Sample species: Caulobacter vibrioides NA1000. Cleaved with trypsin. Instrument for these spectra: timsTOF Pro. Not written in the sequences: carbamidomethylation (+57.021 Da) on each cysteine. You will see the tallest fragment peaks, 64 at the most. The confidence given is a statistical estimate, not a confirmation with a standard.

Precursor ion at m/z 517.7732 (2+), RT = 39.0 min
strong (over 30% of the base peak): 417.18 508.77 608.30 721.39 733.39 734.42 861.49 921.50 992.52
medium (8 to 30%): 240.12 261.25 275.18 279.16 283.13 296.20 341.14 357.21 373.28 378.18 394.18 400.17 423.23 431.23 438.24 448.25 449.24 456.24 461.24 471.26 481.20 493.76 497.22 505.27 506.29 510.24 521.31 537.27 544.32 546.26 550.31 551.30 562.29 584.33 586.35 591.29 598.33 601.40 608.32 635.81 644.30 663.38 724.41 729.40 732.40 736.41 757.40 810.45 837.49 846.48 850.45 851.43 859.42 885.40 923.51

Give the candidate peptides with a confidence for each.
[Acetyl]-MKDLGGLMK
Match confidence: near certain
Other contenders: none in contention

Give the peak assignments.
448.25 y4, 505.27 y5, 733.39 y7, 861.49 y8, 417.18 b3, 644.30 b6, 757.40 b7, 431.23 y4-NH3, 508.77 precursor-H2O^2, 357.21 internal KDL

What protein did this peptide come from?
Nucleoid-associated protein CCNA_00269 (CCNA_00269, B8GYD9), residues 1 to 9.

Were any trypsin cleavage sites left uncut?
1 altogether: after K2.

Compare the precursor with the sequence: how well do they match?
The error is +1.8 ppm relative to the theoretical m/z of 517.7723.

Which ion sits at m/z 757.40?
The signal at m/z 757.40 corresponds to b7, namely the first 7 residues (MKDLGGL), charge 1+.